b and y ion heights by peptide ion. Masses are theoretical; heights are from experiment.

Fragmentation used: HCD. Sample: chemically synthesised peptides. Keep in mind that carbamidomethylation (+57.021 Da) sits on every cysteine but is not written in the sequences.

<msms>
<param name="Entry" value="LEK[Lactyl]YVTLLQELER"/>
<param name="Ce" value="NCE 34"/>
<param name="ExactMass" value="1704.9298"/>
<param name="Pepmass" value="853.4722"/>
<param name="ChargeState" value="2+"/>
<x>175.119 243.134 304.162 417.246 443.250 546.288 606.313 674.347 705.382 787.431 900.515 1001.563 1100.631 1263.694 1463.810 1592.853</x>
<intensity>22 9 5 10 51 11 6 16 1 31 24 100 61 54 14 2</intensity>
<assignment>"y1" "b2" "y2" "y3" "b3" "y4" "b4" "y5" "b5" "y6" "y7" "y8" "y9" "y10" "y11" "y12"</assignment>
</msms>

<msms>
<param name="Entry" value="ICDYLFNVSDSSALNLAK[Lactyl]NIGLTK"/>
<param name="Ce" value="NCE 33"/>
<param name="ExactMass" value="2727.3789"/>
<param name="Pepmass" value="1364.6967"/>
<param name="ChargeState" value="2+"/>
<x>147.113 248.160 361.245 418.266 531.350 645.393 665.296 845.509 916.546 1029.630 1143.673 1256.757 1327.794 1414.826 1501.858 1616.885 1703.917 1802.986 1917.029</x>
<intensity>12 44 18 100 48 93 4 85 83 35 57 34 21 21 30 18 67 13 14</intensity>
<assignment>"y1" "y2" "y3" "y4" "y5" "y6" "b5" "y7" "y8" "y9" "y10" "y11" "y12" "y13" "y14" "y15" "y16" "y17" "y18"</assignment>
</msms>

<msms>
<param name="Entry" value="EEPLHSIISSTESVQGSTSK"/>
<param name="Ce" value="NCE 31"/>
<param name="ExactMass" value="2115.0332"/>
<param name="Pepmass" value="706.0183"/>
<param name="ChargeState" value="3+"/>
<x>147.113 234.145 259.092 304.156 335.193 422.225 460.248 479.246 503.764 606.288 607.305 693.320 706.373 755.375 793.405 806.404 922.448 941.955 1023.495 1093.552 1110.527 1197.559 1310.643</x>
<intensity>76 32 39 15 19 25 13 49 8 19 87 7 17 17 37 11 41 8 100 7 20 7 5</intensity>
<assignment>"y1" "y2" "b2" "y6++" "y3" "y4" "b8++" "y5" "b9++" "b5" "y6" "b6" "y7" "b14++" "y8" "b7" "y9" "b18++" "y10" "b10" "y11" "y12" "y13"</assignment>
</msms>

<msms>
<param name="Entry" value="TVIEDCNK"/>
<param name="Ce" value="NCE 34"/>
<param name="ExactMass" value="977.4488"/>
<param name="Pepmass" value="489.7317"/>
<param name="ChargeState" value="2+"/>
<x>147.113 201.123 261.156 314.207 665.256 778.340</x>
<intensity>5 6 9 8 100 49</intensity>
<assignment>"y1" "b2" "y2" "b3" "y5" "y6"</assignment>
</msms>

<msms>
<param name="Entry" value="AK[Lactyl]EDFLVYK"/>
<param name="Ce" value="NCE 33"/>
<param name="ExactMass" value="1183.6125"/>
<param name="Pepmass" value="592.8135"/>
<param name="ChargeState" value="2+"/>
<x>147.113 272.160 310.176 401.203 409.245 516.230 522.329 557.295 663.298 669.397 776.383 784.424 875.451 913.467 1113.583</x>
<intensity>42 56 89 8 39 4 14 29 5 23 6 39 3 100 7</intensity>
<assignment>"y1" "b2" "y2" "b3" "y3" "b4" "y4" "y8++" "b5" "y5" "b6" "y6" "b7" "y7" "y8"</assignment>
</msms>

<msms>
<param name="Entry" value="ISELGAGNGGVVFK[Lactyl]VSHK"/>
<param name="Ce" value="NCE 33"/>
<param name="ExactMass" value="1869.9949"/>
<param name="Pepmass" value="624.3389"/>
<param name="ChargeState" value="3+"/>
<x>147.113 201.123 330.166 371.204 458.766 470.272 536.811 565.322 670.388 817.457 916.525 1015.594 1072.615 1129.636</x>
<intensity>100 50 58 57 16 44 15 29 47 83 90 21 47 33</intensity>
<assignment>"y1" "b2" "b3" "y3" "y7++" "y4" "y9++" "y10++" "y5" "y6" "y7" "y8" "y9" "y10"</assignment>
</msms>

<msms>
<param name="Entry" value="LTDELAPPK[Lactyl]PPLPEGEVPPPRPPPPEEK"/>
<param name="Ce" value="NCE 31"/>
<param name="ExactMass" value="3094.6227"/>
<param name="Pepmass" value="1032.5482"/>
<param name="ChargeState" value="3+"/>
<x>147.113 215.139 276.155 300.155 330.166 397.208 459.209 502.251 572.293 599.304 616.332 620.838 643.330 670.372 763.404 793.409 876.452 1025.541 1030.047 1037.551 1046.563 1130.105 1143.616 1178.631 1227.157 1240.668 1262.676 1319.218 1344.741 1525.801 1751.896</x>
<intensity>5 2 4 1 2 1 14 2 8 3 2 20 15 4 2 4 9 1 33 14 1 2 3 9 100 17 12 1 1 1 1</intensity>
<assignment>"y1" "b2" "y2" "y5++" "b3" "y7++" "b4" "y4" "b5" "y5" "b11++" "y11++" "b6" "y12++" "y14++" "y7" "y16++" "b19++" "y19++" "b9" "y9" "y20++" "y10" "y21++" "y22++" "y11" "y23++" "y24++" "b12" "y14" "y16"</assignment>
</msms>

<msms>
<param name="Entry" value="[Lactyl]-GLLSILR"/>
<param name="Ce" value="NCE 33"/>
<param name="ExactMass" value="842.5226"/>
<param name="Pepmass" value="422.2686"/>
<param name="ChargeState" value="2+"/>
<x>130.050 175.119 243.134 244.663 288.203 301.205 443.250 488.319 601.403</x>
<intensity>1 24 21 1 15 3 3 38 100</intensity>
<assignment>"b1" "y1" "b2" "y4++" "y2" "y5++" "b4" "y4" "y5"</assignment>
</msms>

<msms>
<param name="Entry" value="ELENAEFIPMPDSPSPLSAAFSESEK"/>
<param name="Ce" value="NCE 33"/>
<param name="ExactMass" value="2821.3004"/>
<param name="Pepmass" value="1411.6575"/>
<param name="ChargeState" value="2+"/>
<x>147.113 243.134 486.219 557.257 579.262 686.299 726.330 797.368 833.368 868.405 946.452 955.437 995.477 1165.573 1349.658 1436.690 1648.770 1876.863</x>
<intensity>11 19 8 34 20 30 25 27 33 20 13 34 10 52 57 40 74 100</intensity>
<assignment>"y1" "b2" "b4" "b5" "y5" "b6" "y6" "y7" "b7" "y8" "b8" "y9" "y19++" "y11" "y13" "y14" "y16" "y18"</assignment>
</msms>

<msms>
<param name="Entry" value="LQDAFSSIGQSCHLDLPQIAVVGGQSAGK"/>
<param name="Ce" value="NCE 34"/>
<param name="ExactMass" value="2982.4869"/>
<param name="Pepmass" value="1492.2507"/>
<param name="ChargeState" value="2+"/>
<x>204.134 242.150 275.171 357.177 362.203 428.214 490.262 547.283 575.282 604.305 703.373 802.442 873.479 986.563 1047.510 1211.674 1324.758 1431.632 1552.869 1659.743 1772.827</x>
<intensity>11 7 16 17 45 9 8 35 13 100 64 29 50 15 7 45 15 10 7 13 13</intensity>
<assignment>"y2" "b2" "y3" "b3" "y4" "b4" "y5" "y6" "b5" "y7" "y8" "y9" "y10" "y11" "b10" "y13" "y14" "b13" "y16" "b15" "b16"</assignment>
</msms>

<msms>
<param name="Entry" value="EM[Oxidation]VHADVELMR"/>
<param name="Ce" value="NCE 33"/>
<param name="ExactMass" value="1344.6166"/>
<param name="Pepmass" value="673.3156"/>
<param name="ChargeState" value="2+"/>
<x>175.119 277.085 306.159 376.154 419.243 485.742 513.213 535.277 548.286 584.250 608.794 647.354 762.381 798.345 833.419 927.388 970.477 1040.472 1069.546</x>
<intensity>37 21 3 5 11 92 8 13 12 3 4 33 74 2 100 3 57 2 23</intensity>
<assignment>"y1" "b2" "y2" "b3" "y3" "y8++" "b4" "y9++" "y4" "b5" "y10++" "y5" "y6" "b7" "y7" "b8" "y8" "b9" "y9"</assignment>
</msms>

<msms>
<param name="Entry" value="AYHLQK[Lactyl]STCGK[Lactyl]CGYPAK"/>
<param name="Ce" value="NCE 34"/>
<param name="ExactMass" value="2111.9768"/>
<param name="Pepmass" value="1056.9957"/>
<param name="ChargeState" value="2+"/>
<x>147.113 218.150 315.203 372.167 478.266 485.251 535.287 613.309 813.425 900.457 952.456 1001.505 1218.557</x>
<intensity>17 10 77 100 8 28 10 22 24 7 5 5 5</intensity>
<assignment>"y1" "y2" "y3" "b3" "y4" "b4" "y5" "b5" "b6" "b7" "y8" "b8" "b10"</assignment>
</msms>